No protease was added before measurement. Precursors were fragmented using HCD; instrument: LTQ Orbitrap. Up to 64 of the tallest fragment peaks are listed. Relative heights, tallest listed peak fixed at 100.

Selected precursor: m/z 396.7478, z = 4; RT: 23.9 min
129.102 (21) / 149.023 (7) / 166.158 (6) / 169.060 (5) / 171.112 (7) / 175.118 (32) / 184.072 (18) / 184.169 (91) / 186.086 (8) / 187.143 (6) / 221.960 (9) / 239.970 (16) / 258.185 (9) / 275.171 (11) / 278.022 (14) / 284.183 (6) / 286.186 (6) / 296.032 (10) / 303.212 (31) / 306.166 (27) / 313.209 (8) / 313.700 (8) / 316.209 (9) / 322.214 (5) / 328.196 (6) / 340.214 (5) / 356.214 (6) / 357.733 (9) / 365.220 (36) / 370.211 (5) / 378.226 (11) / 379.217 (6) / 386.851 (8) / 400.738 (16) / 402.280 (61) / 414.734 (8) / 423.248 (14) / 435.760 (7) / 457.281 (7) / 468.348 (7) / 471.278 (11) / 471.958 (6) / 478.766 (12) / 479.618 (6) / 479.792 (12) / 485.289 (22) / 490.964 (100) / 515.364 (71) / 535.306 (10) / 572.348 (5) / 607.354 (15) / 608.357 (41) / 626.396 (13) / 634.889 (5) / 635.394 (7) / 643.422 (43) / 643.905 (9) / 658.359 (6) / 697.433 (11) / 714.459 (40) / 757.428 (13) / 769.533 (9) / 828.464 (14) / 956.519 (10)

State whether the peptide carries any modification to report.
No, none to report.

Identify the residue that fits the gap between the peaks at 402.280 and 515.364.
Between the peaks lies a gap of 113.084, matching leucine or isoleucine (L/I), for which the residue mass is 113.084.

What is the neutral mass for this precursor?
The calculation (m/z − 1.00728) × 4 returns 1582.962 Da.

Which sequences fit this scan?
IGQKRSTVAQLVKR (99%)

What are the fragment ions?
175.118 (y1), 303.212 (y2), 402.280 (y3), 515.364 (y4), 258.185 (y4(2+)), 643.422 (y5), 322.214 (y5(2+)), 714.459 (y6), 357.733 (y6(2+)), 471.958 (y12(3+)), 490.964 (y13(3+)), 171.112 (b2), 435.760 (b8(2+)), 471.278 (b9(2+)), 535.306 (b10(2+)), 286.186 (y2-NH3), 626.396 (y5-NH3), 313.700 (y5-NH3(2+)), 697.433 (y6-NH3), 634.889 (y11-NH3(2+)), 186.086 (GQ internal), 635.394 (y11-NH3(2+)+i)

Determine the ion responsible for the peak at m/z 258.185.
The identity of the m/z 258.185 peak is y4(2+): the last 4 residues (LVKR), charge 2+.